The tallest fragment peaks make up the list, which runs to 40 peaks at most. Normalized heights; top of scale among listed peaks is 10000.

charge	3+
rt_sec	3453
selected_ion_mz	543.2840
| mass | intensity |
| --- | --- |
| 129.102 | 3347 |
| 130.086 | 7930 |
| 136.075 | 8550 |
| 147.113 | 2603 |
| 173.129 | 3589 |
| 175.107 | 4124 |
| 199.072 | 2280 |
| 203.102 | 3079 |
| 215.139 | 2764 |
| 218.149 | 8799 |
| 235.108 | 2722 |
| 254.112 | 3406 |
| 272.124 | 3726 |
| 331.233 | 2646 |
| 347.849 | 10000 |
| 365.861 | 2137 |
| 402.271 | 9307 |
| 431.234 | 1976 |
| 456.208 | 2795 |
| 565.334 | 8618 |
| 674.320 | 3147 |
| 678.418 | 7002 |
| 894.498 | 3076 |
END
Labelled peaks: [(147.113, "y_1 +K"), (218.149, "y_2 +A"), (331.233, "y_3 +I"), (402.271, "y_4 +A"), (565.334, "y_5 +Y"), (678.418, "y_6 +L"), (894.498, "y_8 +SE"), (203.102, "b_2 +TT"), (129.102, "y_1-H2O"), (130.086, "y_1-NH3"), (272.124, "b_3-H2O"), (175.107, "a_2"), (215.139, "int TL"), (235.108, "int YA"), (136.075, "Imm-Y")]
Leading candidate: TTSTTLESELYAIAK (confidence 0.99)
Chemical formula: C71H118N16O27 | Calculated monoisotopic mass: 1626.8352 Da | Backbone bonds with an ion: 8 of 14 | Protein match: V-type proton ATPase subunit a, vacuolar isoform (VPH1, P32563) | Residues: 290-304 | Taxon: Saccharomyces cerevisiae | Observed mass: 1626.830 Da | Stretches of unproven order: S3-E7, S8-E9

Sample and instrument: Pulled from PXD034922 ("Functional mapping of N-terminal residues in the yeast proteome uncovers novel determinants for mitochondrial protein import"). The sample was prepared from Saccharomyces cerevisiae. Proteolysis: trypsin. Which instrument and fragmentation? Q Exactive and HCD.